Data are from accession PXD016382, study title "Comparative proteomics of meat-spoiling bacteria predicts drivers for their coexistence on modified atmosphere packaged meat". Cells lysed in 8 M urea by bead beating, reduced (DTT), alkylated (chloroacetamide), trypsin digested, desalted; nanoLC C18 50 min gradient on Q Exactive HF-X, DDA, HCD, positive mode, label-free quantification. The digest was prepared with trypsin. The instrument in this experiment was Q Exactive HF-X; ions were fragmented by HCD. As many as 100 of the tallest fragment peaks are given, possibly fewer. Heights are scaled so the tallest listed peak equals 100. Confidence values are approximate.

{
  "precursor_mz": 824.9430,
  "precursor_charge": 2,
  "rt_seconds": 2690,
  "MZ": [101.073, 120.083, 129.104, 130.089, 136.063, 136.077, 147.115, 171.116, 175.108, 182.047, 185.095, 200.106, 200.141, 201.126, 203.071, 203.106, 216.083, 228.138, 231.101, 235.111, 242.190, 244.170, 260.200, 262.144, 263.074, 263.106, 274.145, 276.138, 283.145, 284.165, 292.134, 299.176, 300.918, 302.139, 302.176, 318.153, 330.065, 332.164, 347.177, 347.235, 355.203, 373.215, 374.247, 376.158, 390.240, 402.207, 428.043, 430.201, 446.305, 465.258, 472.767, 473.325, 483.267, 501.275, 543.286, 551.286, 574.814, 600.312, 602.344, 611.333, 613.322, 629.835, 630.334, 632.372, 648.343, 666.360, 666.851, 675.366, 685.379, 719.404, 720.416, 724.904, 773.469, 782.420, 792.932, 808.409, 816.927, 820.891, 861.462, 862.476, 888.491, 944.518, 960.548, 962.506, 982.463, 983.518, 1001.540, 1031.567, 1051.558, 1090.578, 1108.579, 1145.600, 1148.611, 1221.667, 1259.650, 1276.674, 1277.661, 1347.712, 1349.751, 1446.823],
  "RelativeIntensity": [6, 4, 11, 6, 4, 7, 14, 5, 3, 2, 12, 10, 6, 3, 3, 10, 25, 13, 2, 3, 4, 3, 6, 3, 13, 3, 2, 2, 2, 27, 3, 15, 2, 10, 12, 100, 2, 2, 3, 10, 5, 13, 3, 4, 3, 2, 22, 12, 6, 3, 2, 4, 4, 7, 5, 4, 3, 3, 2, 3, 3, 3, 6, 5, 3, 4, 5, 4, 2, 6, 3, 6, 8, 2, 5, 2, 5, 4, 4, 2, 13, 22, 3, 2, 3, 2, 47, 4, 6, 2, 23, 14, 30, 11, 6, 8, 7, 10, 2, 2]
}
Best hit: TTVAQFGPQSGEVSIK, 99%
Modifications: none; Precursor error: +14.9 ppm; Cleavages seen: 12 of 15; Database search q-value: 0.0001; From protein: Cof-type HAD-IIB family hydrolase (BTBSAS_170012, A0A1D2KM66); Observed mass: 1647.871 Da
Peak identities:
- 101.07: immonium Q
- 120.08: immonium F
- 129.10: y1-H2O
- 130.09: y1-NH3
- 147.12: y1
- 175.11: a2
- 185.10: b2-H2O
- 203.11: b2
- 242.19: y2-H2O
- 260.20: y2
- 283.15: int. GPQ
- 284.17: b3-H2O
- 299.18: int. VAQ
- 302.18: b3
- 347.18: int. AQF
- 347.24: y3
- 355.20: b4-H2O
- 373.22: b4
- 446.31: y4
- 472.77: y9(2+)
- 483.27: b5-H2O
- 501.28: b5
- 574.81: y11(2+)
- 629.84: y12-H2O(2+)
- 630.33: b6-H2O
- 632.37: y6
- 648.34: b6
- 719.40: y7
- 944.52: y9
- 1001.54: y10
- 1148.61: y11
- 1259.65: y12-NH3
- 1276.67: y12
- 1347.71: y13